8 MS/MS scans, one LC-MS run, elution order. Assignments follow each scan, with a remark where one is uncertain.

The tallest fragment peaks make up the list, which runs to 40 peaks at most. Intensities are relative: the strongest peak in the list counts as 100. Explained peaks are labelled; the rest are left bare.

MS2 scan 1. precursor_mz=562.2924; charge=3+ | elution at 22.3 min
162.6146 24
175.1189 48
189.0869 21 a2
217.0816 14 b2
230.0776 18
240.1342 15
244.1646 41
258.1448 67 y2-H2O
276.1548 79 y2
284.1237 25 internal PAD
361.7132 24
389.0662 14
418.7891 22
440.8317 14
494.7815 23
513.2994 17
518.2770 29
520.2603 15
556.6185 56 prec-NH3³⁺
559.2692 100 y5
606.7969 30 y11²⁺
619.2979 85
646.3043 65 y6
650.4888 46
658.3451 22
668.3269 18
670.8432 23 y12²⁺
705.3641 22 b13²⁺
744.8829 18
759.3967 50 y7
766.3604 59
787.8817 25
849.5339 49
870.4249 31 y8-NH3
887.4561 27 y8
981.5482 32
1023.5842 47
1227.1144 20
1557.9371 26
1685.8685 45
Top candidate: DTKKPPMQLSPADEK (99%)
Precursor mass error: +3.1 ppm
Order not fixed by the main ion series: D1-T2, P5-M7, P11-D13, E14-K15

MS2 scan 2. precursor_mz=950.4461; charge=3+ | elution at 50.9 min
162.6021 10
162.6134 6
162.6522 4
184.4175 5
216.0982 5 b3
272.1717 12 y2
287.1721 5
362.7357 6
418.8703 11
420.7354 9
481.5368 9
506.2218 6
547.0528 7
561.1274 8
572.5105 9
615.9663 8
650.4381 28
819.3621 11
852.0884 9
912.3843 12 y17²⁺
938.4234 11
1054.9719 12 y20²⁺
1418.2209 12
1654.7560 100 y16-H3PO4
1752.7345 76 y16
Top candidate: SAGVGQQLALTAPPSSSSSPSPHHES(+79.97)PR (25%) / SAGVGQQLALTAPPSSSSSPS(+79.97)PHHESPR (15%) / SAGVGQQLALTAPPSSSSS(+79.97)PSPHHESPR (10%) / other (50%)
The peaks do not settle the modification site.

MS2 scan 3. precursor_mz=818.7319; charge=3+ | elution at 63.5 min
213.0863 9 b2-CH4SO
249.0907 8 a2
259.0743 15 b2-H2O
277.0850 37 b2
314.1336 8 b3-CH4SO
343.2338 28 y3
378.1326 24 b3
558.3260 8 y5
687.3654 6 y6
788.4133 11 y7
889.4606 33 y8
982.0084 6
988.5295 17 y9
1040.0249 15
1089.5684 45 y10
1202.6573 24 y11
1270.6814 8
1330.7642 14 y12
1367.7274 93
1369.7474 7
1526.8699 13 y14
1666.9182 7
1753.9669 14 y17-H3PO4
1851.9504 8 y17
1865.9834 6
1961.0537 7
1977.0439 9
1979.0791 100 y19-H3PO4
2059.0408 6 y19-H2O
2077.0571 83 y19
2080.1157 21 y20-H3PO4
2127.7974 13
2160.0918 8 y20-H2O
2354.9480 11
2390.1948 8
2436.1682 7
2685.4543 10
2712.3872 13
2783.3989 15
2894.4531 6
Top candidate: M(+15.99)ETPQSAS(+79.97)PVKITVTTESQPVK (90%) / M(+15.99)ETPQS(+79.97)ASPVKITVTTESQPVK (10%)
The peaks do not settle the modification site.
Precursor mass error: -0.9 ppm
Order not fixed by the main ion series: M1-E2, P4-Q5, S6-S8, P9-V10, S18-Q19, P20-K22

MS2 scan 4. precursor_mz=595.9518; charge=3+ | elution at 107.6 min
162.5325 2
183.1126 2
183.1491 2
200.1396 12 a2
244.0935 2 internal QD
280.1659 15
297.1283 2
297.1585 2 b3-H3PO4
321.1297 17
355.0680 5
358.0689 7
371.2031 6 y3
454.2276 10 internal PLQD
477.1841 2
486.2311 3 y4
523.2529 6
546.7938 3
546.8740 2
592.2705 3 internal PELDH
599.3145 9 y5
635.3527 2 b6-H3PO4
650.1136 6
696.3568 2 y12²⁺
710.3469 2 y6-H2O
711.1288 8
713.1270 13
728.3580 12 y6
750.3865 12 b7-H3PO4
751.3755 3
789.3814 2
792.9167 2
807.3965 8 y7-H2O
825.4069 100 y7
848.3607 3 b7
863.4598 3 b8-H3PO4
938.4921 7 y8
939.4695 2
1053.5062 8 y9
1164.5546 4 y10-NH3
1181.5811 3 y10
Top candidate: NLS(+79.97)PLQDLPELDHSK (99%)
Precursor mass error: -0.6 ppm
Order not fixed by the main ion series: N1-S3, P4-L5, H13-K15

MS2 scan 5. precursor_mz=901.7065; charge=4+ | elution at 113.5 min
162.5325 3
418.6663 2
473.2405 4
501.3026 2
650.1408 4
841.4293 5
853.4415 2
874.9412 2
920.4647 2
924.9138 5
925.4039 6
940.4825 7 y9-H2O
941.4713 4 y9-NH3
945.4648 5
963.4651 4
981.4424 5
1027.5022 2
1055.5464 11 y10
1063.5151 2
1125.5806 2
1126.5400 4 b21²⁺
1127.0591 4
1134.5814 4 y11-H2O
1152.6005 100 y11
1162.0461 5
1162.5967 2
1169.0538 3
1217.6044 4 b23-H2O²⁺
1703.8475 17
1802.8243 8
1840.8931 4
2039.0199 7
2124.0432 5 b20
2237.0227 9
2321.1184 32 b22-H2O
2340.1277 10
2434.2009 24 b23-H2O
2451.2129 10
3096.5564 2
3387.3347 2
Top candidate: DASAEVASYRPVIDALHEQAQSLPPEQAQAANVK (60%) / other (40%)

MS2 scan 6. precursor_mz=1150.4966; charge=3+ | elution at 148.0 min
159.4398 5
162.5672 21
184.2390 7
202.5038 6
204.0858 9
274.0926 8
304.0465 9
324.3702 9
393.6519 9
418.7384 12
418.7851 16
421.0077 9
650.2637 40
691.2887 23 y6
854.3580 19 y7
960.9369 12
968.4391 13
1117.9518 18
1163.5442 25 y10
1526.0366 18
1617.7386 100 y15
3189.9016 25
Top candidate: EVLSC(+57.02)FSDS(+79.97)PPSTPTFPEGGNPVLYGEEDNK (25%) / EVLSC(+57.02)FSDSPPST(+79.97)PTFPEGGNPVLYGEEDNK (15%) / EVLS(+79.97)C(+57.02)FSDSPPSTPTFPEGGNPVLYGEEDNK (5%) / EVLSC(+57.02)FSDSPPS(+79.97)TPTFPEGGNPVLYGEEDNK (5%) / other (50%)
The peaks do not settle the modification site.

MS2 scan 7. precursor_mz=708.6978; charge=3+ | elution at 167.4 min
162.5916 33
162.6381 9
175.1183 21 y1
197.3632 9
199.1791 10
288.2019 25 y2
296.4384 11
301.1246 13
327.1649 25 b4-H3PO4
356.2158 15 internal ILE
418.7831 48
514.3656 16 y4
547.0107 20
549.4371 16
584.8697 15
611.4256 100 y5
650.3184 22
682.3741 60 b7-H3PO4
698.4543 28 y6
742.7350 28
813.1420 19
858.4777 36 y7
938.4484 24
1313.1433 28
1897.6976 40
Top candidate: S(+79.97)GSILELIAGGSTC(+57.02)SPLLLR (40%) / SGS(+79.97)ILELIAGGSTC(+57.02)SPLLLR (30%) / SGSILELIAGGS(+79.97)TC(+57.02)SPLLLR (10%) / SGSILELIAGGST(+79.97)C(+57.02)SPLLLR (5%)
The peaks do not settle the modification site.

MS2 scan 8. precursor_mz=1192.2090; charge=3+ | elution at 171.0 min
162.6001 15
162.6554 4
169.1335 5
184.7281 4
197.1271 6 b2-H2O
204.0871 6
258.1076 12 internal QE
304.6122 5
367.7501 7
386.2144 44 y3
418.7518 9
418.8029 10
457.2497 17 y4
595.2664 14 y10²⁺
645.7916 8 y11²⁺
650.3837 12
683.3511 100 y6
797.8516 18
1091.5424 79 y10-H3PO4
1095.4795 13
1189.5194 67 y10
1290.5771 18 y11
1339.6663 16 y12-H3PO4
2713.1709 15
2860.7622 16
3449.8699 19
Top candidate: ITYSQEVC(+57.02)ENLQEMLGELFTPVET(+79.97)PEAPNR (60%) / other (40%)

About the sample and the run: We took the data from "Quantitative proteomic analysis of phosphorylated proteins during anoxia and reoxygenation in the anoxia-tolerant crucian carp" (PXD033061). This one is from Carassius carassius. Sample conditions: material: brain; extract: phosphopeptides (TiO2 enrichment). The digestion used trypsin. The mass spectrometer used for acquisition was Q Exactive.